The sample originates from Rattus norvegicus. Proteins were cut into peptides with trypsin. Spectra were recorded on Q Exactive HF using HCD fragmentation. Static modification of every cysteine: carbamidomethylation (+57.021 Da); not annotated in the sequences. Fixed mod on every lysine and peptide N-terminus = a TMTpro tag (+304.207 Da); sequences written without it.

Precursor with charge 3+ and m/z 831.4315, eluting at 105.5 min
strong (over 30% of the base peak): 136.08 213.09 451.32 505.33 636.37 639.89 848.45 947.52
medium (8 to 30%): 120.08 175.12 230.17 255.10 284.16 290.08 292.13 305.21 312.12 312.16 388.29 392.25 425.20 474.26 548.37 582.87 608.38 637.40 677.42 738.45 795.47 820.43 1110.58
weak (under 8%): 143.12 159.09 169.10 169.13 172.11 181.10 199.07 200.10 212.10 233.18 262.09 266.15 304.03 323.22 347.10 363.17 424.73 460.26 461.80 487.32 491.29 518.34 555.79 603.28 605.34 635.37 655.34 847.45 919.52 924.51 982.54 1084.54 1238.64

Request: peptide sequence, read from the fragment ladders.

Neutral precursor mass: 2491.273 Da, from m/z 831.4315 at charge 3+.

For the y series, read from the C-terminus and start from water plus a proton (19.018):
y1 451.32: +432.30 = K(+304.21)
y2 637.40: +186.08 = W
y3 738.45: +101.05 = T
y4 795.47: +57.02 = G
y5 924.51: +129.04 = E
y6 1084.54: +160.03 = C(+57.02)
The last y ion falls 1407.74 short of MH+, which corresponds to an unread stretch

Beginning at a proton (1.007), read the b ions from the N-terminus:
b1 392.25: +391.24 = S with the terminal +304.21
b2 505.33: +113.08 = L/I
b3 636.37: +131.04 = M
b5 848.45: +212.08 = maybe D + P; order not shown
b6 947.52: +99.07 = V
b7 1110.58: +163.06 = Y
b8 1238.64: +128.06 = Q

Between the cleavages of b 1238.64 and y 1084.54, by the precursor mass: 170.11 = maybe A + V, or G + L/I; order not shown

That gives SLM[212.08 Da]VYQ[170.11 Da]CEGTWK; these steps do not settle the rest. Read L as L or I.

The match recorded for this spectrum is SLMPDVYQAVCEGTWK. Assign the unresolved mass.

212.08 Da is PD, whose residues add up to 212.080.
170.11 Da is AV, whose residues add up to 170.106.
Peptide mass: 2491.274 Da (calculated).

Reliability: 99%
Annotated peaks: 136.08 is imm Y | 159.09 is imm W | 172.11 is internal-QA-CO | 200.10 is internal-QA | 213.09 is internal-PD | 262.09 is internal-CE-CO | 290.08 is internal-CE | 292.13 is internal-YQ | 305.21 is cleaved tag | 312.16 is internal-PDV | 347.10 is internal-CEG | 363.17 is internal-YQA | 392.25 is b1 | 451.32 is y1 | 487.32 is b2-H2O | 505.33 is b2 | 603.28 is internal-PDVYQ | 608.38 is a3 | 636.37 is b3 | 637.40 is y2 | 738.45 is y3 | 795.47 is y4 | 848.45 is b5 | 919.52 is a6 | 924.51 is y5 | 947.52 is b6 | 1084.54 is y6 | 1110.58 is b7 | 1238.64 is b8